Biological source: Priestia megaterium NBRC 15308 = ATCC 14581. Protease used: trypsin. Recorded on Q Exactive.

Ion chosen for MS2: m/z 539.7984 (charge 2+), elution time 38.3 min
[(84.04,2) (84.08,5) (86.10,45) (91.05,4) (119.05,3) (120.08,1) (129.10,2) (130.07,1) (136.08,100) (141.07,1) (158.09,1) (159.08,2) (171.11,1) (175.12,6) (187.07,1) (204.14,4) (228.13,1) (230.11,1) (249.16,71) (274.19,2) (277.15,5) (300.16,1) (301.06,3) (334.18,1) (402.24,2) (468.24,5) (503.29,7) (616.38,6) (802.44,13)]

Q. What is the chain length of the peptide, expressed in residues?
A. Its length is 9 residues.

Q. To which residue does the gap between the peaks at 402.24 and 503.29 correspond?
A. The match is threonine (T): gap 101.05, residue mass 101.05.

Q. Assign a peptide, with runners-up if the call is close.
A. YIGEITQVR
Confidence in the match: 99%

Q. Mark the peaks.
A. immonium Y at 136.08, a2 at 249.16, immonium L/I at 86.10, y7 at 802.44, y4 at 503.29, y1 at 175.12, y5 at 616.38, b2 at 277.15, immonium E-H2O at 84.04, y3 at 402.24, y2 at 274.19, int. GE-CO at 159.08, y1-NH3 at 158.09, int. GE at 187.07, b3 at 334.18, int. QV at 228.13, int. IG at 171.11, int. IGE at 300.16, int. TQ at 230.11

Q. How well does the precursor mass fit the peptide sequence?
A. The expected m/z is 539.7982, making the error +0.4 ppm.

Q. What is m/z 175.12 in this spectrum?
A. At m/z 175.12: y1, corresponding to the last residue (R), charge 1+.

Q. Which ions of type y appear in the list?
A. y1, y2, y3, y4, y5 and y7.

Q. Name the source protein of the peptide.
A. Kinase-associated lipoprotein B (kapB, A0A0B6AEX7), residues 18 to 26.